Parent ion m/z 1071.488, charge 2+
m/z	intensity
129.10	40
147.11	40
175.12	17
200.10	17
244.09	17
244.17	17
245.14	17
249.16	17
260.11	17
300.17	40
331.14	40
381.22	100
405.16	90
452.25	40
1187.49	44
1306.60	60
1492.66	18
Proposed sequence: IMC(+57.02)VANFDNYEYAVAAYK (90%)
Molecular formula: C97H140N22O29S2; Calculated mass: 2140.9598 Da; Explained intensity: 38%; Cleavages seen: 4 of 17; Observed mass: 2140.961 Da; Order not fixed by the main ion series: I1-F7, D8-V14, A16-Y17
Annotated peaks: y1 = 147.11; y3 = 381.22; y4 = 452.25; y11 = 1306.60

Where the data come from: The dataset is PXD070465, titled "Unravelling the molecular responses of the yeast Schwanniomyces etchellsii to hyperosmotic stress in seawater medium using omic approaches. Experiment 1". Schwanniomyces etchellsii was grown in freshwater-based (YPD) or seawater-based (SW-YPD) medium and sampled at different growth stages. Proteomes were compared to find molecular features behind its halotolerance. The sample: organism: Schwanniomyces etchellsii; strain: CECT 11406; material: yeast cells. The digesting enzyme was trypsin. Measured on TripleTOF 6600+.